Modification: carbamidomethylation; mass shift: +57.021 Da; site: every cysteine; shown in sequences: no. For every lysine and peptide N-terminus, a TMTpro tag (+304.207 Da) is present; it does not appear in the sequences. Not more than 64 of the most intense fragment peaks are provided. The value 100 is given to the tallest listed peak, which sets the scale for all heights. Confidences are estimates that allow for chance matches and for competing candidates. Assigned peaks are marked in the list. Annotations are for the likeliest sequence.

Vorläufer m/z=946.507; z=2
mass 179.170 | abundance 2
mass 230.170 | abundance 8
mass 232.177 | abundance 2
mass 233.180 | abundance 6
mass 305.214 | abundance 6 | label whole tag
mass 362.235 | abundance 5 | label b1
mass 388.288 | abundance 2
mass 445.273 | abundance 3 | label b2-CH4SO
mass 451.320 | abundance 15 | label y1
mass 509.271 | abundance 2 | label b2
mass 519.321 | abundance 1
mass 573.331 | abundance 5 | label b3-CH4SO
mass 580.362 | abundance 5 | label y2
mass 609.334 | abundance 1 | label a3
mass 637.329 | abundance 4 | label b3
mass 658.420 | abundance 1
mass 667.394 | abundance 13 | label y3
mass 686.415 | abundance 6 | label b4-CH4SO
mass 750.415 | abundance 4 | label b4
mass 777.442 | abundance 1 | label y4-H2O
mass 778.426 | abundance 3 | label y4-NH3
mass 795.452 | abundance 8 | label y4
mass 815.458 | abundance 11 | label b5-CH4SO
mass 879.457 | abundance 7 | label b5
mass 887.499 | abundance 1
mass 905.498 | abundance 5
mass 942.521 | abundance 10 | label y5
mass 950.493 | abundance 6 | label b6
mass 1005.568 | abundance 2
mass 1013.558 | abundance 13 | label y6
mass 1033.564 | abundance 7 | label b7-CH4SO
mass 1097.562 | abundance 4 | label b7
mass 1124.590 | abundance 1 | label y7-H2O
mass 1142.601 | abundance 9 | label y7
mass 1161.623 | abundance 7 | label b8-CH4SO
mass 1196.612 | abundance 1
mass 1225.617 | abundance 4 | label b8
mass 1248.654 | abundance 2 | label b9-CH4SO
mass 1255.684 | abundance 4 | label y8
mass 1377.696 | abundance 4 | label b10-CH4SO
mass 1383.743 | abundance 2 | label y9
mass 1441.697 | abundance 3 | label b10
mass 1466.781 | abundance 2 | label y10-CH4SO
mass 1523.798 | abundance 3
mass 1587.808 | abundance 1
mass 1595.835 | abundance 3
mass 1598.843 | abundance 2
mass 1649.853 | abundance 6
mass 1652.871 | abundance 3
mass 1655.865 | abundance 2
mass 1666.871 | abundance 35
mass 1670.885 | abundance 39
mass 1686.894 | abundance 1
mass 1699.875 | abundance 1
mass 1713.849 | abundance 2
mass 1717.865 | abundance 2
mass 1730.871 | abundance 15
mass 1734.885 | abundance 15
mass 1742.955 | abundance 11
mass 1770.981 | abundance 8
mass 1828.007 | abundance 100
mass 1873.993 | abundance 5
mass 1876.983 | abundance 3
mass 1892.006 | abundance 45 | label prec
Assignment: GM[Oxidation]QLEAFQSEK - 99%
Modified residues: oxidation on M2
Monoisotopic mass: 1891.0006 Da
Organism: Python bivittatus
Measured neutral mass: 1890.999 Da

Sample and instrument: Source species: Python bivittatus. Sample conditions: material: heart ventricle tissue; mixed: pooled feeding timepoints (TMT multiplex). Cleavage enzyme: trypsin. Instrument: Q Exactive HF-X. These are deconvoluted peaks, so an ion of higher charge, the precursor included, can appear at its 1+ m/z.